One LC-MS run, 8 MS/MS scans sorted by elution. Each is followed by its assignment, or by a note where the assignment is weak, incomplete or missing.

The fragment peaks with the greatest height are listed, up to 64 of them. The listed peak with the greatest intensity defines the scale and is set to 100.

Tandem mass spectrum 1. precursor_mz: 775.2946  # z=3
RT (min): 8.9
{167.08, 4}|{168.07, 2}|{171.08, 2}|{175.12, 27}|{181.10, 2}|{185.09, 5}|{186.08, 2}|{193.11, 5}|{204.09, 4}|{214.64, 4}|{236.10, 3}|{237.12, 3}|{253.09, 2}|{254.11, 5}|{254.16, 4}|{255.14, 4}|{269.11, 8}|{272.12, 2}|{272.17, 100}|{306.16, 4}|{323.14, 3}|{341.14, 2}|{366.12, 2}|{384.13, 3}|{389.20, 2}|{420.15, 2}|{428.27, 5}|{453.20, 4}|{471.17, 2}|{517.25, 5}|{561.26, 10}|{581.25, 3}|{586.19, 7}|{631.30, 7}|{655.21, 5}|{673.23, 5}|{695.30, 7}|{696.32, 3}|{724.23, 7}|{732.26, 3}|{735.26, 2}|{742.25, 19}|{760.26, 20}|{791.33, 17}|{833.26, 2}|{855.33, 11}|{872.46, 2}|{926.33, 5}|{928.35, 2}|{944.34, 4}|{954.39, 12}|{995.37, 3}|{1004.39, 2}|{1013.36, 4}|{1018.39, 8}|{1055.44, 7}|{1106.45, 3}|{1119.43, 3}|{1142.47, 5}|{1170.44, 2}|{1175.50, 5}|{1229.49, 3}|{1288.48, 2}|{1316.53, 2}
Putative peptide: HMDSDSSPSSSSTYC[Carbamidomethyl]NQM[Oxidation]MR [good] / HMDSDSSPSSSSTYC[Carbamidomethyl]NQMM[Oxidation]R [speculative]
Elemental formula: C88H138N28O38S4 | Source protein: Ribonuclease pancreatic (RNASE1, P07998)
Fragment ions (first sequence): 175.12 (y1); 254.11 (internal SSP-H2O); 269.11 (b2); 272.12 (internal SSP); 306.16 (y2); 366.12 (b3-H2O); 384.13 (b3); 389.20 (y3-CH4SO); 420.15 (b8-H2O++); 453.20 (y3); 471.17 (b4); 581.25 (y4); 586.19 (b5); 631.30 (y5-CH4SO); 655.21 (b6-H2O); 673.23 (b6); 695.30 (y5); 732.26 (a7); 742.25 (b7-H2O); 760.26 (b7); 791.33 (y6-CH4SO); 855.33 (y6); 926.33 (b9-H2O); 944.34 (b9); 954.39 (y7-CH4SO); 1013.36 (b10-H2O); 1018.39 (y7); 1055.44 (y8-CH4SO); 1119.43 (y8); 1142.47 (y9-CH4SO); 1288.48 (b13-H2O); 1316.53 (y11-CH4SO)

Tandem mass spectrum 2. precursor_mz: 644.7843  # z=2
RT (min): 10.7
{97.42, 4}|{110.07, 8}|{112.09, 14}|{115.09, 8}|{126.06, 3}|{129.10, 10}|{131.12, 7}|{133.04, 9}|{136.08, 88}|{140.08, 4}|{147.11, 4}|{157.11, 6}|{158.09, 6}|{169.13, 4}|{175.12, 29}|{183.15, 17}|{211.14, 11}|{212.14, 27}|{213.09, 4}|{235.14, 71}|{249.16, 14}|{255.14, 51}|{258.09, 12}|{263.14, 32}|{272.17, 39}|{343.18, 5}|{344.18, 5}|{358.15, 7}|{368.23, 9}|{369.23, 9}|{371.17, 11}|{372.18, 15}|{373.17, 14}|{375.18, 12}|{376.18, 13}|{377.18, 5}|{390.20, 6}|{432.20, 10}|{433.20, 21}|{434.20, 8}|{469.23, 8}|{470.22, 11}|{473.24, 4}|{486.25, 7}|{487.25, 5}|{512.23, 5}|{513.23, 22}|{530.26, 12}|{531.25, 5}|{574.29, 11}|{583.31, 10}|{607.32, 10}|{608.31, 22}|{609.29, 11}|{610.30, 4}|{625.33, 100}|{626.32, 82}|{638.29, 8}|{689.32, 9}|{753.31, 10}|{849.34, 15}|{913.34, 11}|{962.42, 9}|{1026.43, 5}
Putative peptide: VYLC[Carbamidomethyl]DTM[Oxidation]NEK [good]
Elemental formula: C53H85N13O20S2 | Source protein: Uromodulin (UMOD, P07911)
Fragment ions: 129.10 (y1-H2O); 133.04 (C(cam) immonium); 136.08 (Y immonium); 147.11 (y1); 235.14 (a2); 263.14 (b2); 373.17 (y3-NH3); 390.20 (y3); 574.29 (y5-CH4SO); 638.29 (y5); 753.31 (y6); 849.34 (y7-CH4SO); 913.34 (y7); 962.42 (y8-CH4SO); 1026.43 (y8)

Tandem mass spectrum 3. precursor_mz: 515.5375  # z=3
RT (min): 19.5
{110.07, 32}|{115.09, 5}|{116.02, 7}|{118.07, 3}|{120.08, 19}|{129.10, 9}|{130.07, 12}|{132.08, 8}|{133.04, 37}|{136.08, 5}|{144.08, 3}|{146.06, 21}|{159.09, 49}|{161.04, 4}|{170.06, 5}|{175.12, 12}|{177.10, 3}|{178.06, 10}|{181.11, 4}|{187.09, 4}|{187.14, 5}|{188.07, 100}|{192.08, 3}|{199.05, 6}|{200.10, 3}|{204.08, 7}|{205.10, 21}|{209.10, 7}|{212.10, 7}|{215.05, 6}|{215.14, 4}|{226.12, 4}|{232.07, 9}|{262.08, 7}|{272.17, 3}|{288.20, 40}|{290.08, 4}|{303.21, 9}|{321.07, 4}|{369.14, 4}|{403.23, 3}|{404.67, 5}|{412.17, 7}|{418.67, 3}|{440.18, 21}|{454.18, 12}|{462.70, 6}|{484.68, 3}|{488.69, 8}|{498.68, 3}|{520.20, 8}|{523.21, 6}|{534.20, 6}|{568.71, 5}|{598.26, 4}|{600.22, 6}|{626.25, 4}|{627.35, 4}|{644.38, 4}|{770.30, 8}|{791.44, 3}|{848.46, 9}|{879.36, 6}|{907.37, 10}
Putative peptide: AC[Carbamidomethyl]AHWSGHC[Carbamidomethyl]C[Carbamidomethyl]LW [good]
Elemental formula: C66H89N21O17S3 | Source protein: Uromodulin (UMOD, P07911)
Fragment ions: 110.07 (H immonium); 133.04 (C(cam) immonium); 159.09 (W immonium); 187.09 (y1-H2O); 204.08 (a2); 205.10 (y1); 232.07 (b2); 369.14 (internal C[Carbamidomethyl]AH); 454.18 (b8++); 534.20 (b9++); 626.25 (b5); 770.30 (b7); 907.37 (b8)

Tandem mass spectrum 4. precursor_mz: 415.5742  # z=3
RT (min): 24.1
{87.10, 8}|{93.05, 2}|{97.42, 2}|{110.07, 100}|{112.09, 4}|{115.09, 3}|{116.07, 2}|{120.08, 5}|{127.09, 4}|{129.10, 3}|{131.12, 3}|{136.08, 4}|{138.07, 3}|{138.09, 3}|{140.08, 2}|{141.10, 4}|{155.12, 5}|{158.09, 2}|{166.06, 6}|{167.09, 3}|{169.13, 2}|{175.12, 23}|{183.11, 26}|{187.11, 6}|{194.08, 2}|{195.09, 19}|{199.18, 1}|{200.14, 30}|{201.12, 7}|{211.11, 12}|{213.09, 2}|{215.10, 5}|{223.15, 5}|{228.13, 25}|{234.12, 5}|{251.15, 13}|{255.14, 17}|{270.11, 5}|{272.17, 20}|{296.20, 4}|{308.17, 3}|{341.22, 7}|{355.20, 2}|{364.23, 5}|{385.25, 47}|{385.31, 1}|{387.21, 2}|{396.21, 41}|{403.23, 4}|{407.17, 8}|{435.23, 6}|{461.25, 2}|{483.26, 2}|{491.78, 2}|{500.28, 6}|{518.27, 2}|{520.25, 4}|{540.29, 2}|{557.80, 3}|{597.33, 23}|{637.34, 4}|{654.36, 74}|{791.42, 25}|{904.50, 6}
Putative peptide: LNLLHGPDLPR [firm]
Elemental formula: C56H93N17O15
Fragment ions: 110.07 (H immonium); 112.09 (R-NH3 immonium); 158.09 (y1-NH3); 167.09 (internal HG-CO); 175.12 (y1); 195.09 (internal HG); 200.14 (a2); 211.11 (b2-NH3); 213.09 (internal PD); 223.15 (internal LH-CO); 228.13 (b2); 251.15 (internal LH); 255.14 (y2-NH3); 270.11 (internal GPD); 272.17 (y2); 308.17 (internal LHG); 341.22 (b3); 364.23 (internal LLH); 385.25 (y3); 387.21 (y7-H2O++); 396.21 (y7++); 407.17 (internal HGPD); 483.26 (y4-NH3); 500.28 (y4); 557.80 (y10-NH3++); 597.33 (y5); 637.34 (y6-NH3); 654.36 (y6); 791.42 (y7); 904.50 (y8)

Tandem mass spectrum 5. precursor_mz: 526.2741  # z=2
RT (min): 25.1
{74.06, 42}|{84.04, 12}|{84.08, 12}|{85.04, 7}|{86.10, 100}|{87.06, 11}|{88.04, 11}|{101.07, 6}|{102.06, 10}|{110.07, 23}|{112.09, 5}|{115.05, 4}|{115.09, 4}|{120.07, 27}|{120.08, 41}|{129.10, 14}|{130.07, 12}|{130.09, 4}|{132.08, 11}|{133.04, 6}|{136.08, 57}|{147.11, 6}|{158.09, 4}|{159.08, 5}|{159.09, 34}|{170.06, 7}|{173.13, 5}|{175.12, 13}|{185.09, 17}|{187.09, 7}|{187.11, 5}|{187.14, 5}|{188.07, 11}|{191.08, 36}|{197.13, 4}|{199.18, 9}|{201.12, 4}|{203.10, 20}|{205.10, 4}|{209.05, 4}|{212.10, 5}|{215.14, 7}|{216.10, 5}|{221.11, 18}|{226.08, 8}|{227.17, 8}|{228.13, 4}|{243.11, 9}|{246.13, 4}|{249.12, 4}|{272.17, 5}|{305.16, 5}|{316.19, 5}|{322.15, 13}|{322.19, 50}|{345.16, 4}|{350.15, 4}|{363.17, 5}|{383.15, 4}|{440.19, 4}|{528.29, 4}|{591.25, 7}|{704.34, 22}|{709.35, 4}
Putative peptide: NQNTFLLTT [speculative]
Fragment ions: 74.06 (T immonium); 84.04 (Q-NH3 immonium); 86.10 (L/I immonium); 87.06 (a1); 101.07 (Q immonium); 102.06 (y1-H2O); 120.07 (y1); 120.08 (F immonium); 203.10 (y2-H2O); 221.11 (y2); 226.08 (b2-NH3); 243.11 (b2); 316.19 (y3-H2O); 345.16 (internal NTF-H2O); 363.17 (internal NTF); 440.19 (b4-H2O)

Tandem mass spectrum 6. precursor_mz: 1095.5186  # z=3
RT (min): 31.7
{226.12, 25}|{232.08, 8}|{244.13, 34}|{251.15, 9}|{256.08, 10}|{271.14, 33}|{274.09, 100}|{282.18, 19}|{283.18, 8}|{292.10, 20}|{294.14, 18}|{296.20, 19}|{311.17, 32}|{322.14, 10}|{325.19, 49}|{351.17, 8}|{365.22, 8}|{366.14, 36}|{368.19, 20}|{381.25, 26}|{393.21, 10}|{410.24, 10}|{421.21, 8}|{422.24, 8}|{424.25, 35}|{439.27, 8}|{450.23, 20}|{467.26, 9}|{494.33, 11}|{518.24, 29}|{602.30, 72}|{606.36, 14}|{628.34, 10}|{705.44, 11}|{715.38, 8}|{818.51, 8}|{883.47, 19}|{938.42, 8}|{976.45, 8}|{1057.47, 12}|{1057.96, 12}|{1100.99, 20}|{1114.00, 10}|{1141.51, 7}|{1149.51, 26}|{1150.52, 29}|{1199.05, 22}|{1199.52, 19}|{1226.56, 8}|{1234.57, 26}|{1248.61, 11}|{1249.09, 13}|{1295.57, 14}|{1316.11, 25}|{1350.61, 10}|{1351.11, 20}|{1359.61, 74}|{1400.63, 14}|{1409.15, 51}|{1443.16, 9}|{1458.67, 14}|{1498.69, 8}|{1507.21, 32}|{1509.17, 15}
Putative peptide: GVNPVVSYAVALSC[Carbamidomethyl]QC[Carbamidomethyl]ALC[Carbamidomethyl]RRSTTDC[Carbamidomethyl]GGPK via the M+1 peak [good]
Elemental formula: C134H223N43O45S4
Fragment ions: 271.14 (b3); 283.18 (y3-H2O); 296.20 (internal PVV); 311.17 (internal VNP); 322.14 (internal SYA); 351.17 (b4-NH3); 368.19 (b4); 410.24 (internal VNPV); 421.21 (internal VSYA); 439.27 (a5); 450.23 (b5-NH3); 467.26 (b5); 518.24 (y5); 1114.00 (y19++); 1149.51 (y20++); 1199.05 (y21++); 1234.57 (y22++); 1316.11 (y23++); 1350.61 (y24-H2O++); 1351.11 (y24-NH3++); 1359.61 (y24++); 1400.63 (y25-NH3++); 1409.15 (y25++); 1458.67 (y26++); 1498.69 (y27-NH3++); 1507.21 (y27++)

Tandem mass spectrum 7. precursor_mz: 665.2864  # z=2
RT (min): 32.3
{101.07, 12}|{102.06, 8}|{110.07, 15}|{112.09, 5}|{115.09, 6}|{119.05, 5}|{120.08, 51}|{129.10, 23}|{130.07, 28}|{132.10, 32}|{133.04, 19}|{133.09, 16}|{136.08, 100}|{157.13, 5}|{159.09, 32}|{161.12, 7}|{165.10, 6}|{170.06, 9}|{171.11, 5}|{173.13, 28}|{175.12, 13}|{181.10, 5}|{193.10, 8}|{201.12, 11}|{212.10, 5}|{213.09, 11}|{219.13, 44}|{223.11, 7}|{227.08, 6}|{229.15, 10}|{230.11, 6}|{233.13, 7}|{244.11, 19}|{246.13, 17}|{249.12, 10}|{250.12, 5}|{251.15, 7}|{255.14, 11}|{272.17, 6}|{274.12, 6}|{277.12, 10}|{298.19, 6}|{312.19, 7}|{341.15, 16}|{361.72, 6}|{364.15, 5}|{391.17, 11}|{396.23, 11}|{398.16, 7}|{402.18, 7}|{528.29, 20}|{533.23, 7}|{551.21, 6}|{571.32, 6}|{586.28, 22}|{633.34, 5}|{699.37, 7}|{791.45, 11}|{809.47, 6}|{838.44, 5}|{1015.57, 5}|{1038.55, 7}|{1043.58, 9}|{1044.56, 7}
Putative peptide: WGFC[Carbamidomethyl]PDQGYSL [firm]
Elemental formula: C61H80N14O18S
Fragment ions: 101.07 (Q immonium); 120.08 (F immonium); 132.10 (y1); 133.04 (C(cam) immonium); 136.08 (Y immonium); 159.09 (W immonium); 201.12 (y2-H2O); 219.13 (y2); 244.11 (b2); 341.15 (internal PDQ); 391.17 (b3); 398.16 (internal PDQG); 551.21 (b4)

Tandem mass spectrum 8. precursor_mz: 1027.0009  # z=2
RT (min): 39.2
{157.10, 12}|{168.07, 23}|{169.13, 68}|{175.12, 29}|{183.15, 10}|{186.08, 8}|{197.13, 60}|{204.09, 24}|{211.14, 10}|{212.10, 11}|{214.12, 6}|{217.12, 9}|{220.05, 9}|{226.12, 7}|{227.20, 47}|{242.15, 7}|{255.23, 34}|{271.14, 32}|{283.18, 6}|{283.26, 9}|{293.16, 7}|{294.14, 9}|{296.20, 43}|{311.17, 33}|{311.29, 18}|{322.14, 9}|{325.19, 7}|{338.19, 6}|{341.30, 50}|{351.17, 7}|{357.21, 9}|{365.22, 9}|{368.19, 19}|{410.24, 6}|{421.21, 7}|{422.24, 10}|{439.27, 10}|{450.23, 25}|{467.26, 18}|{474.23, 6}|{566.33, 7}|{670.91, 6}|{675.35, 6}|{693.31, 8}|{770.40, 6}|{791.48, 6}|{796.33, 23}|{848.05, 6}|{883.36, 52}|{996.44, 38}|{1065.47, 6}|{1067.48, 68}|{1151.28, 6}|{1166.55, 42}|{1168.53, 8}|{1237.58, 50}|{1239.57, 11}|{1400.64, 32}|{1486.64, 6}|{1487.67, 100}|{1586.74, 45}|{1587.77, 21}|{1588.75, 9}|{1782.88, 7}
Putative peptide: GVNPVVSYAVALSCQCALCR [firm]
Elemental formula: C87H145N25O26S3
Fragment ions: 157.10 (b2); 169.13 (internal PV-CO); 175.12 (y1); 197.13 (internal PV); 212.10 (internal NP); 214.12 (internal VN); 242.15 (internal AVA); 271.14 (b3); 296.20 (internal PVV); 311.17 (internal VNP); 322.14 (internal SYA); 351.17 (b4-NH3); 368.19 (b4); 410.24 (internal VNPV); 421.21 (internal VSYA); 439.27 (a5); 450.23 (b5-NH3); 467.26 (b5); 566.33 (b6); 693.31 (y6); 796.33 (y7); 883.36 (y8); 996.44 (y9); 1067.48 (y10); 1166.55 (y11); 1237.58 (y12); 1400.64 (y13); 1487.67 (y14); 1586.74 (y15); 1782.88 (y17)

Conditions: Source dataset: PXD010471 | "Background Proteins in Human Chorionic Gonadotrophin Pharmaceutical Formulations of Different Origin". Sample from Homo sapiens. Proteolysis: trypsin. Spectra were recorded on Q Exactive using HCD fragmentation.